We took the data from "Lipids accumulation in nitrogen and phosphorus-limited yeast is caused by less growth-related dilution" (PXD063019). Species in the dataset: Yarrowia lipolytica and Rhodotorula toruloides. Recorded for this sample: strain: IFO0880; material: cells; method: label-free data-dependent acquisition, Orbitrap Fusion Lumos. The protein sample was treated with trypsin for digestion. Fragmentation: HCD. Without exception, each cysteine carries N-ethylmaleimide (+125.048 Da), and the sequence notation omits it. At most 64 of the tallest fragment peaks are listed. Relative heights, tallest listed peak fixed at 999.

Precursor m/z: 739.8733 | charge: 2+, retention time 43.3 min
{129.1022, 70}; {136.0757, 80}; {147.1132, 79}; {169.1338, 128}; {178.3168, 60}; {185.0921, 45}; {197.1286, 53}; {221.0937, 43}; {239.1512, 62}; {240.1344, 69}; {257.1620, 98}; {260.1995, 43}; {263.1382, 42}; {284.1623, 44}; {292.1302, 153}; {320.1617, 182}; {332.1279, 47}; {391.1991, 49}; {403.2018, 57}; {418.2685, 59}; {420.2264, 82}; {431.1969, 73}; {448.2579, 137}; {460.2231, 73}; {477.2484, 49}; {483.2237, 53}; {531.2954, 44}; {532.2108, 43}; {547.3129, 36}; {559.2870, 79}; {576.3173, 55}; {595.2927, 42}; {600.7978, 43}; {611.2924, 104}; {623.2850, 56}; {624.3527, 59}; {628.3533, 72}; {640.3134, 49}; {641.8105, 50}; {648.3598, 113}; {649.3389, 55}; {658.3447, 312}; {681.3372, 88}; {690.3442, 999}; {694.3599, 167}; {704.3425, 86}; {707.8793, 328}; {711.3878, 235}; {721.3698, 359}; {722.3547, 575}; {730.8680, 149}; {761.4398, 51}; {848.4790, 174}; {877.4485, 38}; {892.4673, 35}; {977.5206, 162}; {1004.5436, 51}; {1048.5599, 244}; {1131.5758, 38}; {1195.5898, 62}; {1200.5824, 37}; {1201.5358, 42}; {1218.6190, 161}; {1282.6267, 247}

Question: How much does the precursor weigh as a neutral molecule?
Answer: Applying (m/z − 1.00728) × 2 yields 1477.732 Da.

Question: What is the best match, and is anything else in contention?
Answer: VPSM(+15.99)AESITEGTLK, secure, 99%

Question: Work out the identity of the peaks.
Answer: 147.1132 y1+ | 260.1995 y2+ | 418.2685 y4+ | 547.3129 y5+ | 648.3598 y6+ | 761.4398 y7+ | 848.4790 y8+ | 977.5206 y9+ | 1048.5599 y10+ | 1195.5898 y11+ | 1282.6267 y12+ | 641.8105 y12++ | 690.3442 y13++ | 197.1286 b2+ | 284.1623 b3+ | 431.1969 b4+ | 129.1022 y1-H2O+ | 658.3447 y13-CH4SO++ | 681.3372 y13-H2O++ | 1201.5358 b12-H2O+ | 169.1338 a2+ | 403.2018 a4+ | 707.8793 parent-CH4SO++ | 730.8680 parent-H2O++ | 332.1279 int(PSM(+15.99)) | 532.2108 int(PSM(+15.99)AE)

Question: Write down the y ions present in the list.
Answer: y1, y2, y4, y5, y6, y7, y8, y9, y10, y11, y12 and y13.